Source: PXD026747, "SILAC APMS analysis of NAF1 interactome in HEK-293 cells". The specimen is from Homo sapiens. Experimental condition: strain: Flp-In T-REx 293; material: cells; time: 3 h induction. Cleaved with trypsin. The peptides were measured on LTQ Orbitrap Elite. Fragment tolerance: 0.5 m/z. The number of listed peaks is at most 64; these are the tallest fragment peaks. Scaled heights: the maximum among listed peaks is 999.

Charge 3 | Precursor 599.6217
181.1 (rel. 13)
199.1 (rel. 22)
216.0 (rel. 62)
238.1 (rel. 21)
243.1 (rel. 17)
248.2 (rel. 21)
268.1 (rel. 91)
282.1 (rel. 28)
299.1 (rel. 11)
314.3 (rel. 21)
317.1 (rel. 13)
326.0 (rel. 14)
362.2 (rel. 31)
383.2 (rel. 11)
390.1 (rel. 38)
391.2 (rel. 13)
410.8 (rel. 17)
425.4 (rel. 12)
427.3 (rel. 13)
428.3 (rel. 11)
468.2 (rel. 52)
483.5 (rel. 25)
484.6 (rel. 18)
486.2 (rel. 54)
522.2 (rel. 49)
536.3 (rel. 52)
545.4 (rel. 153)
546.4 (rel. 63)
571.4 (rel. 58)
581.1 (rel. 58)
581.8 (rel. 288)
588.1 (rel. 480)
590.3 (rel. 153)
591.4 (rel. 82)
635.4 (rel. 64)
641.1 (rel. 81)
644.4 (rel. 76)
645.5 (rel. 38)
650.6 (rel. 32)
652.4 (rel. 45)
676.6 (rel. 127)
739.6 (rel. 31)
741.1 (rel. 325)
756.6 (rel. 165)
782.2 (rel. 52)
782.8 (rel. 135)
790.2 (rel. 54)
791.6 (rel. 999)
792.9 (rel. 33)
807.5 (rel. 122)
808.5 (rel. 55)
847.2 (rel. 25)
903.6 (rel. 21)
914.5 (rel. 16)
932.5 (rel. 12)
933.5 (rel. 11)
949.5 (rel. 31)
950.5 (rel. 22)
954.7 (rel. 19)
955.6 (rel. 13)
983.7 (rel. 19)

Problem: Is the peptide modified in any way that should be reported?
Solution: Yes, the following: a heavy SILAC label on R16.

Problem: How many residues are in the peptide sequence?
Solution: It contains 16 residues.

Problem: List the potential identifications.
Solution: SQTEAVTFLANHDDSR[Label:13C(6)]
Match confidence: 99%
Not ruled out: none in contention

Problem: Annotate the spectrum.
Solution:
b2-NH3 199.1
b2 216.0
y2 268.1
b11^2 581.8
y5 635.4
y11^2 641.1
b12^2 650.6
y12^2 676.6
y13^2 741.1
y14-NH3^2 or y14-H2O^2 782.8
y14^2 791.6

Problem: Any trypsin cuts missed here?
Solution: Zero missed sites.